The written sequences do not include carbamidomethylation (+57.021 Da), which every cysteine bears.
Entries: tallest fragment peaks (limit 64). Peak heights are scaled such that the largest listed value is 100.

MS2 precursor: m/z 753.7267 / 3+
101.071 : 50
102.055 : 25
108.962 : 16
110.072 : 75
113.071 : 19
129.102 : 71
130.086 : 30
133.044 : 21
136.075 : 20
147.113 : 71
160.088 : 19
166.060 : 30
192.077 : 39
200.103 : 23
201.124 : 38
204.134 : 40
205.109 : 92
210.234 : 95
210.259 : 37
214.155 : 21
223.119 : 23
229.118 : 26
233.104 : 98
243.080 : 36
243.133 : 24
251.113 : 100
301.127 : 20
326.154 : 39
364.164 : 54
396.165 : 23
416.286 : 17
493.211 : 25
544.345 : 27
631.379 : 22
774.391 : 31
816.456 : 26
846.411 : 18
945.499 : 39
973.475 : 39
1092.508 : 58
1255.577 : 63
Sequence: KM(+15.99)QEQLAQIEVEGQSGAGLVK (highly likely, 90%)
Mods: oxidation on M2; Theoretical neutral mass: 2258.1576 Da; Error: +0.3 ppm; Share of listed intensity explained: 25%; Order not fixed by the main ion series: K1-Q8, I9-V11, G13-Q14, G16-A17, G18-V20
Interpreted peaks: 101.07: imm. Q; 102.06: imm. E; 129.10: y1-H2O; 130.09: y1-NH3; 147.11: y1; 416.29: y4; 544.35: y6; 631.38: y7; 816.46: y9; 945.50: y10; 973.48: b8

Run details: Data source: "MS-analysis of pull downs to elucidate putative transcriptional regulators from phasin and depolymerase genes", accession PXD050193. This sample is of Cupriavidus necator H16 origin. Conditions of this sample: strain: Re2058/pCB113 (derived from H16); material: promoter pull-down eluate from crude protein extract; medium: mineral salts medium with canola oil and urea; treatment: promoter DNA pull-down. Enzymatic digestion was performed using trypsin. Instrument | Q Exactive HF. Processing: isotope clusters collapsed and converted to charge 1; other peaks left as measured.